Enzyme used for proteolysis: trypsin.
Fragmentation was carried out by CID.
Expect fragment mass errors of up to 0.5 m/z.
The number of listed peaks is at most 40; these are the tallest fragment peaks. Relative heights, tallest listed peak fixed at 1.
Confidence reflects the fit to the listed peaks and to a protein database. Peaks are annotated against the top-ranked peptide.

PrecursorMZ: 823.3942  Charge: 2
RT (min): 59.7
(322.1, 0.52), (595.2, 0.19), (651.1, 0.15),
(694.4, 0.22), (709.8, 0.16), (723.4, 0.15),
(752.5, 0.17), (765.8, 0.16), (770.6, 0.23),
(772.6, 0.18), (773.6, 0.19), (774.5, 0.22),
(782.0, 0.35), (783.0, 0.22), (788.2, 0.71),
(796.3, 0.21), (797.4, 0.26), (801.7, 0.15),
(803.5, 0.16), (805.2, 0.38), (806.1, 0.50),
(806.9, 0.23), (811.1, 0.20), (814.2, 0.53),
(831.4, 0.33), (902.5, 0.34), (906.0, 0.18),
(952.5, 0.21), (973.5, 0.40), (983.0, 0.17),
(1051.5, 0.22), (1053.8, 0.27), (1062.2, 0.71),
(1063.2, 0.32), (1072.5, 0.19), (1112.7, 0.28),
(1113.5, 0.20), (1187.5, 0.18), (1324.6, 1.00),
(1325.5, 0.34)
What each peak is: {"322.1": "y2", "595.2": "y5", "694.4": "y6", "723.4": "y13^2", "797.4": "b8-H2O", "814.2": "precursor-H2O^2", "831.4": "y7", "902.5": "y8", "952.5": "b9", "973.5": "y9", "1051.5": "b10", "1072.5": "y10", "1187.5": "y11", "1324.6": "b13", "1325.5": "b13 iso1"}
Likeliest peptide: SLEEDVAAHVTGDFR (prob. 0.99)
Error: -0.3 ppm | Explained intensity: 43% | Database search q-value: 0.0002 | Neutral mass: 1644.774 Da